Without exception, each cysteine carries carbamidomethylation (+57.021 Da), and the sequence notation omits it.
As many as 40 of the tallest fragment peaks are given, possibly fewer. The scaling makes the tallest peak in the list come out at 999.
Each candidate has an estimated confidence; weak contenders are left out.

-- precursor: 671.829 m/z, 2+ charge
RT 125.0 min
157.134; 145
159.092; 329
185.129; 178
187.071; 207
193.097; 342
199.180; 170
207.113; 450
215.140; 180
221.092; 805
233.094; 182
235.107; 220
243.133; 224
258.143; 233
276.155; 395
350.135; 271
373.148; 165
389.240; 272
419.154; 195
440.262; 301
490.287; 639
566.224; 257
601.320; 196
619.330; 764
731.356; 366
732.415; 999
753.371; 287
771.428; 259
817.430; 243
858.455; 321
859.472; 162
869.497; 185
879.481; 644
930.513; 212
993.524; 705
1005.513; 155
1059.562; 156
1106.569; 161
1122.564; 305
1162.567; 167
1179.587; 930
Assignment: YGENFLETLEK, very strong
Mods: none
Explained intensity: 62%
Backbone bonds with an ion: 9 of 10
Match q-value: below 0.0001
From protein: Putative thiamine-phosphate synthase 2 (thiE2, O67378)
Residues: 15-25
Observed mass: 1341.643 Da
Residues the ladder does not order: E10-K11
Annotation: int. GE = 187.071, a2 = 193.097, int. TL = 215.140, b2 = 221.092, int. LE = 243.133, y2-H2O = 258.143, y2 = 276.155, b3 = 350.135, y3 = 389.240, y4 = 490.287, y5-H2O = 601.320, y5 = 619.330, y6 = 732.415, y7 = 879.481, y8 = 993.524, y9 = 1122.564, y10-NH3 = 1162.567, y10 = 1179.587

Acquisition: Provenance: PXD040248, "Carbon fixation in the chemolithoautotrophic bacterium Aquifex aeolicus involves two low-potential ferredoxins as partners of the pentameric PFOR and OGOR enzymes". Sample organism: Aquifex aeolicus. Sample conditions: strain: VF5; material: cells; medium: SME mineral medium with thiosulfate under H2/CO2; time: late exponential phase; extract: total protein extract (5% SDS), S-Trap digestion. Digestion: trypsin. Fragmentation was carried out by HCD, with Q Exactive as the instrument.